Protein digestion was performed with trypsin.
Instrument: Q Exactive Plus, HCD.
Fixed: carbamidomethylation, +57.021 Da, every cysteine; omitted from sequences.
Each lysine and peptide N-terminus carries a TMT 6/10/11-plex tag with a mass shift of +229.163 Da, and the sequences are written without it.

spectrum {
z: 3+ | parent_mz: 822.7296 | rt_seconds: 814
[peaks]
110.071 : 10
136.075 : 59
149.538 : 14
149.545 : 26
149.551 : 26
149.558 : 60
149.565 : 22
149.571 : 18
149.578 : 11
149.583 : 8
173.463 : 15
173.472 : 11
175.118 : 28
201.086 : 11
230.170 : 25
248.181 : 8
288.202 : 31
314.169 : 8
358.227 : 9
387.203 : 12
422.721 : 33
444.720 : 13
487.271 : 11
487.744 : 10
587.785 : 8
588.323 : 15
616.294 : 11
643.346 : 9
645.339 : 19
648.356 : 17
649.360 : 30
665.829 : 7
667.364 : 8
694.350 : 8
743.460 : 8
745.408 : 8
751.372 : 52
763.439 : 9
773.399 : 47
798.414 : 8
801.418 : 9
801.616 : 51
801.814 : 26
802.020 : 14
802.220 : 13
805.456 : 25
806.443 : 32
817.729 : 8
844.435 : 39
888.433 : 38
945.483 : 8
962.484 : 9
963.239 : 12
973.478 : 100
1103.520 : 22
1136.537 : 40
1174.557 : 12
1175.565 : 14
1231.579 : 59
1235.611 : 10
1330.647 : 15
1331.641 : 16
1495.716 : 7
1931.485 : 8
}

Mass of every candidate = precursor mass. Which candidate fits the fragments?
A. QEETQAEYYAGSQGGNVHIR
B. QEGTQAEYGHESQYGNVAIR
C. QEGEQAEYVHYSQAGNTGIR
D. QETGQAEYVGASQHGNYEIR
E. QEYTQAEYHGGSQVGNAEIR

D.

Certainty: near certain
Fragment matches:
175.118 y1
288.202 y2
694.350 y5
751.372 y6
888.433 y7
444.720 y7 2+
1103.520 y9
1174.557 y10
587.785 y10 2+
1231.579 y11
616.294 y11 2+
1330.647 y12
665.829 y12 2+
358.227 b1
487.271 b2
588.323 b3
645.339 b4
773.399 b5
844.435 b6
973.478 b7
1136.537 b8
1235.611 b9
745.408 a5
945.483 a7
201.086 int AE
110.071 Imm-H
136.075 Imm-Y
230.170 intact tag
1175.565 y10 M+1
1331.641 y12 M+1